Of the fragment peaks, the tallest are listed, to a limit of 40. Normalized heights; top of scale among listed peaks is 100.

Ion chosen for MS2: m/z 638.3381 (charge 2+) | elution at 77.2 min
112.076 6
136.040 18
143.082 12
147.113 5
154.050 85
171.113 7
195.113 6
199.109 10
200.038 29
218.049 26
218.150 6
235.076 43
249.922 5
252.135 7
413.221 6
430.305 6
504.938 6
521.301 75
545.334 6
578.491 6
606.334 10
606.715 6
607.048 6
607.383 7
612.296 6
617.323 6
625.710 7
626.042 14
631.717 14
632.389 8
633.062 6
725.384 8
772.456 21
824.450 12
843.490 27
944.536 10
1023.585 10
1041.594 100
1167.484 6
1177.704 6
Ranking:
1) SM[+15.9949]PTAGAVDLVAK (firm)
Bonds covered: 8 of 12; Protein: phosphoglucomutase (alpha-D-glucose-1,6-bisphosphate-dependent) (pgm-1, Q21742); Species: Caenorhabditis elegans; Neutral mass: 1274.662 Da
Interpreted peaks:
1041.594: y11
521.301: y11 2+
235.076: b2
843.490: y9
772.456: y8
606.334: prec-CH4SO 2+
199.109: int. PT
1023.585: y11-H2O
944.536: y10
171.113: int. AV
218.150: y2
545.334: y5
430.305: y4
147.113: y1

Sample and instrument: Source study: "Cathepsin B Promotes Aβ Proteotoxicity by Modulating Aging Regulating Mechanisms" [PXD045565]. Biological source: Caenorhabditis elegans. Sample details: material: whole worm protein extract; extract: anti-Cy5 immunoprecipitation of probe-labelled proteins, gel band 20-70 kDa. Enzyme: trypsin. Fragmentation was carried out by HCD, with Q Exactive as the instrument.